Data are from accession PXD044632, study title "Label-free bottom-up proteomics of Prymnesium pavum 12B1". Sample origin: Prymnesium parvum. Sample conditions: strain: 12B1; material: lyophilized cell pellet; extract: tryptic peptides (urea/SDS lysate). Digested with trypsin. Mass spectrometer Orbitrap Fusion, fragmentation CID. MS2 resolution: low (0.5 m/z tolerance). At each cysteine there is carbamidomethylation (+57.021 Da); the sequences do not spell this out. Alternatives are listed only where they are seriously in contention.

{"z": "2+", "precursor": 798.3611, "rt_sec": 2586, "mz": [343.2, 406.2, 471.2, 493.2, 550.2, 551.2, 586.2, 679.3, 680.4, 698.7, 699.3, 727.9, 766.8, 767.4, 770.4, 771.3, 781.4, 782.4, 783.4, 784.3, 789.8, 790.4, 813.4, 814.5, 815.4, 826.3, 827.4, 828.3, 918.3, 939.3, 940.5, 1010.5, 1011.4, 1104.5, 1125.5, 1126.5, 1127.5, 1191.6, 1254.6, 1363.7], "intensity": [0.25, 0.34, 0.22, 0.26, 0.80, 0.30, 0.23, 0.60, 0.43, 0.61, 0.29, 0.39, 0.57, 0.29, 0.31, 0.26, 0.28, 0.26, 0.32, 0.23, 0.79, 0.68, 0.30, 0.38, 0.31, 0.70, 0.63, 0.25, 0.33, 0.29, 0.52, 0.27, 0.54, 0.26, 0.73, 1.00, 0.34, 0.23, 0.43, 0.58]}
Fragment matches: {"b4+": 343.2, "y4+": 406.2, "b5+": 471.2, "y5+": 493.2, "y6+": 550.2, "y6+ isotope": 551.2, "b6+": 586.2, "y7+": 679.3, "b8+": 770.4, "y8+": 826.3, "y9+": 939.3, "y10+": 1010.5, "y11+": 1125.5}
Best match: VTAAQDALM(+15.99)EGSGDSK
Certainty: very strong
Next best: nothing close
Theoretical neutral mass: 1594.7145 Da; Precursor error: -4.3 ppm; Explained intensity: 32%; Bond coverage: 9 of 15; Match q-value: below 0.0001; Protein: AP complex mu/sigma subunit domain-containing protein (AB1Y20_011120, A0AB34IP27); Measured neutral mass: 1594.708 Da